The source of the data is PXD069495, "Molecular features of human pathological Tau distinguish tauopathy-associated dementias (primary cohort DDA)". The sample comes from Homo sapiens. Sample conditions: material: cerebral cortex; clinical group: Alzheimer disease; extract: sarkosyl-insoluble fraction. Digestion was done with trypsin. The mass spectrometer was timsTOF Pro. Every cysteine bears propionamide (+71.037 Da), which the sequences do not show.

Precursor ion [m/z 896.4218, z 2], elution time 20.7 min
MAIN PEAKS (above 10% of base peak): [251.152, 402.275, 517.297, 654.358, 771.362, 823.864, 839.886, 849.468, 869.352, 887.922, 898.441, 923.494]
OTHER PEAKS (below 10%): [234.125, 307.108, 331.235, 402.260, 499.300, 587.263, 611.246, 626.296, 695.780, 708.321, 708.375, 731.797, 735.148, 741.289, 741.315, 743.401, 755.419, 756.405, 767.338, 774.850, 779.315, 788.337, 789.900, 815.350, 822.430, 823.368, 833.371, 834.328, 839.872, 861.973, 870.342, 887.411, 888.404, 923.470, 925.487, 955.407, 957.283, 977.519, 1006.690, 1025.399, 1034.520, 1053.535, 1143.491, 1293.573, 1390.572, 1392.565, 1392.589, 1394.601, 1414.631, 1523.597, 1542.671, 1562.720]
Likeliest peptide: IHEGCEEPATHN(deam)ALAK
How sure: almost certain
Could also be: none in contention
Modified residues: deamidation on N12
Monoisotopic mass: 1790.8257 Da
Error: +1.8 ppm
Bonds covered: 9 of 15
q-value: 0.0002
Measured neutral mass: 1790.829 Da
Stretches of unproven order: E3-E7, P8-A9, L14-A15
Peak identities: 251.152 b(2), 331.235 y(3), 402.275 y(4), 517.297 y(5), 654.358 y(6), 695.780 b(12)++, 755.419 y(7), 771.362 y(14)++, 823.368 b(15)++, 839.872 y(15)++, 869.352 b(7), 887.411 p-H2O++, 887.922 p-NH3++, 923.494 y(9), 1034.520 y(10)-H2O, 1390.572 b(12)